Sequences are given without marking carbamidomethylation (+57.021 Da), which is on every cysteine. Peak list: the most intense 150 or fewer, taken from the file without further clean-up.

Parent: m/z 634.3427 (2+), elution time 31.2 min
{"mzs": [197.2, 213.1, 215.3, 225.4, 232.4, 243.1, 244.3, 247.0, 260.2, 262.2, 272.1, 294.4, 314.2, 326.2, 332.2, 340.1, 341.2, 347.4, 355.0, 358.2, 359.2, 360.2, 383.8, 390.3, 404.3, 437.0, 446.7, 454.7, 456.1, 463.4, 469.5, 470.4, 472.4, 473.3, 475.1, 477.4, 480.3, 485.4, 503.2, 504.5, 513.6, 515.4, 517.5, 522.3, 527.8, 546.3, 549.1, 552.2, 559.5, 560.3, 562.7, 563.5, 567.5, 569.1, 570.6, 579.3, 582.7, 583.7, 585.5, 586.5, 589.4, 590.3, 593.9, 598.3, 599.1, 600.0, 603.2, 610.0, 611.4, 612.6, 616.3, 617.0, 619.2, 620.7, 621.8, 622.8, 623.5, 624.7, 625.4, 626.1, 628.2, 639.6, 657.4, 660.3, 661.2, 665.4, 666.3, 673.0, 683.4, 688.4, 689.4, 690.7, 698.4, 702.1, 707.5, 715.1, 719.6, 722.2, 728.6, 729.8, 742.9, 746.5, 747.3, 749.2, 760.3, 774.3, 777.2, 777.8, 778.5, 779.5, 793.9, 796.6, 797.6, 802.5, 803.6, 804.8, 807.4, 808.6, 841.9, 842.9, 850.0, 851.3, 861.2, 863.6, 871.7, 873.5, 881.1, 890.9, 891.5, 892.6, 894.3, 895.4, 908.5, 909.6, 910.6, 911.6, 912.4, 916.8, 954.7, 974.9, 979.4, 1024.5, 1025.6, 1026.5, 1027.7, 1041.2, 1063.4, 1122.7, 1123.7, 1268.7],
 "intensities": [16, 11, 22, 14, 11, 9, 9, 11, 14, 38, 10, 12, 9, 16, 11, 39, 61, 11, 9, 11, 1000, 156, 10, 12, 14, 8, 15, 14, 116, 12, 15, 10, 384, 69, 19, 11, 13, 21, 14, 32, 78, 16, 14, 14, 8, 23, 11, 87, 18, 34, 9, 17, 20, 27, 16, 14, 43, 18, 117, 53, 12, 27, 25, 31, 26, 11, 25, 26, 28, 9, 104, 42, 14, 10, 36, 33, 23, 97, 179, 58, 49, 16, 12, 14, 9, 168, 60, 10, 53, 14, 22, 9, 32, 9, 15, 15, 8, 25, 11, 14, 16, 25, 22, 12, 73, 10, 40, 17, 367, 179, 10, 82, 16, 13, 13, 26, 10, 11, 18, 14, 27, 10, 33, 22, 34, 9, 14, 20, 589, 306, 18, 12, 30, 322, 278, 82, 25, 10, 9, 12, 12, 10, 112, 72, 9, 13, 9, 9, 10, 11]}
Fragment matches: 262.2 y2+ | 359.2 y3+ | 472.4 y4+ | 585.5 y5+ | 910.6 y8+ | 456.1 y8++ | 1025.6 y9+ | 683.4 b6+ | 909.6 b8+ | 340.1 b3-H2O+ | 552.2 b5-H2O+ | 665.4 b6-H2O+ | 778.5 b7-H2O+ | 891.5 b8-H2O+ | 215.3 a2+ | 796.6 b7+ or y7-NH3+ | 625.4 precursor-H2O++ | 360.2 y3+ M+1 | 473.3 y4+ M+1 | 586.5 y5+ M+1 | 666.3 b6-H2O+ M+1 | 779.5 b7-H2O+ M+1 | 892.6 b8-H2O+ M+1 | 911.6 y8+ M+1 | 1026.5 y9+ M+1
First choice: EIDPDLLIPDK
Match confidence: 0.99
Other candidates: -
Precursor mass error: +0.1 ppm | From protein: UvrABC system protein A (uvrA, A0A6N3D3I6) | Location: 285-295

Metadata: The specimen is from Eubacterium limosum. Sample conditions: strain: ATCC 8486; genome: CP019962.1; material: cells; treatment: gamma-butyrobetaine as growth substrate; dose: 50 mM; medium: defined anaerobic low salt medium. Proteolytic enzyme: trypsin. The mass spectrometer was Orbitrap Fusion. Low-resolution MS/MS; allow 0.5 m/z on fragment masses.